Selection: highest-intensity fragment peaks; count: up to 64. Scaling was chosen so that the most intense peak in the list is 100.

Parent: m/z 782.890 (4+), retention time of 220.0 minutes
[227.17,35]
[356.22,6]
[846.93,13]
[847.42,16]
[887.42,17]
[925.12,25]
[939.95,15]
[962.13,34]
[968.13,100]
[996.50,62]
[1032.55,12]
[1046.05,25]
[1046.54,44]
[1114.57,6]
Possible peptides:
1) LIELMDDAHVIADTFRPC[+57.0215]ALTENSLQR (90%)
PTMs: carbamidomethylation on C18
Explained intensity: 89%
Source protein: Uncharacterized protein (PP_1938, Q88LJ3)
Protein's organism: Pseudomonas putida
Measured neutral mass: 3127.531 Da
Order taken from the database: M5-A8, A12-D13, T14-L20, T21-R27
Peaks accounted for:
* 847.42 = y7
* 846.93 = y14²⁺
* 939.95 = y16²⁺
* 996.50 = y17²⁺
* 1046.05 = y18²⁺
* 1114.57 = y19²⁺
* 887.42 = y23³⁺
* 925.12 = y24³⁺
* 968.13 = y25³⁺
* 227.17 = b2
* 356.22 = b3
* 1046.54 = y18²⁺ M+1

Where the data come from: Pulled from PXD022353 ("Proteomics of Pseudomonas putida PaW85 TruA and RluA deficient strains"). The sample was sourced from Pseudomonas putida KT2440. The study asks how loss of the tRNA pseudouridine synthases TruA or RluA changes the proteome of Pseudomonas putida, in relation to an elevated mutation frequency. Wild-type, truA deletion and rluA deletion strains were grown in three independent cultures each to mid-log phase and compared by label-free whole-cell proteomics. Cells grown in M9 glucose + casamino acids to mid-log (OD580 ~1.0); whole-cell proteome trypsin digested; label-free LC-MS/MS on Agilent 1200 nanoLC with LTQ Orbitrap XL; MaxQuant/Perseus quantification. Sample details: strain: PaW85 (KT2440 isogenic); material: whole cells; genotype: rluA deletion; medium: M9 glucose + casamino acids; time: mid-log phase. Digestion was done with trypsin. Data acquired on LTQ Orbitrap XL.